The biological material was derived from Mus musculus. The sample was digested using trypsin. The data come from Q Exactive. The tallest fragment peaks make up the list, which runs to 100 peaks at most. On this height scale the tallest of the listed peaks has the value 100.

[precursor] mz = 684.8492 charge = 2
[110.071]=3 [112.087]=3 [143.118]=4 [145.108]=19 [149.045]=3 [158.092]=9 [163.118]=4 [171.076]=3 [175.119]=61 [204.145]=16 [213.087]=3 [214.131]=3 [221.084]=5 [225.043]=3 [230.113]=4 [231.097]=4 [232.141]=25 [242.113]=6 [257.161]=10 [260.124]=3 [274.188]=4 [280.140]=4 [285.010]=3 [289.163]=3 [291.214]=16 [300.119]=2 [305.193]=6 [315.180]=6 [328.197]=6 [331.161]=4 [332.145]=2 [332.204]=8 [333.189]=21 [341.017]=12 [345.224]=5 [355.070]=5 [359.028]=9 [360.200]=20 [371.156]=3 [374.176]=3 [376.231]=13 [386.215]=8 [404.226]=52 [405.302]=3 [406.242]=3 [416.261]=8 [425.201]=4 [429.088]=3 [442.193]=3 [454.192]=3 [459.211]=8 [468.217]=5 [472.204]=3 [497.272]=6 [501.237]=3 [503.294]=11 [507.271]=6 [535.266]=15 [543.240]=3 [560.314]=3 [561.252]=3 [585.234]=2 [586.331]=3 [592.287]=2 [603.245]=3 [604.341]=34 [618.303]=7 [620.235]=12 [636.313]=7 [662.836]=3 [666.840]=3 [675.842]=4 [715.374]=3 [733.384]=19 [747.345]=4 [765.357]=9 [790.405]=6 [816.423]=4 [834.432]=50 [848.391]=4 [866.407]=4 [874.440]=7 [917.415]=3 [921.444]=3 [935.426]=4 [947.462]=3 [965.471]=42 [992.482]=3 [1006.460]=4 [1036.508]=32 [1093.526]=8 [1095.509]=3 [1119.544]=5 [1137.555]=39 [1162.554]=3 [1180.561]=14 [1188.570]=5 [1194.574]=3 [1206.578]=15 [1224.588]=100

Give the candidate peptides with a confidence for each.
[+144.1021]-STAMTETSAAVR
Confidence: near certain, 99%

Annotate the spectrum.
{"Imm-R-NH3": 112.087, "tag ion": 145.108, "y1-NH3": 158.092, "y1": 175.119, "a1": 204.145, "TE-H2O internal": 213.087, "SAA internal": 230.113, "TE internal": 231.097, "b1": 232.141, "TSA-H2O internal": 242.113, "y2-NH3": 257.161, "TSA internal": 260.124, "y2": 274.188, "a2": 305.193, "b2-H2O": 315.180, "y3-NH3": 328.197, "TSAA internal": 331.161, "TET internal": 332.145, "b2": 333.189, "y3": 345.224, "a3": 376.231, "b3-H2O": 386.215, "b3": 404.226, "y4": 416.261, "y5": 503.294, "a4": 507.271, "b4": 535.266, "y6-H2O": 586.331, "y6": 604.341, "b5-H2O": 618.303, "b5": 636.313, "precursor-H2O++": 675.842, "y7-H2O": 715.374, "y7": 733.384, "b6-H2O": 747.345, "b6": 765.357, "y8-H2O": 816.423, "y8": 834.432, "b7-H2O": 848.391, "b7": 866.407, "b8-H2O": 935.426, "y9-H2O": 947.462, "y9": 965.471, "b9-H2O": 1006.460, "y10": 1036.508, "b10": 1095.509, "y11-H2O": 1119.544, "y11": 1137.555, "b11": 1194.574}

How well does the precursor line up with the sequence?
Calculated m/z 684.8491 implies an error of +0.1 ppm.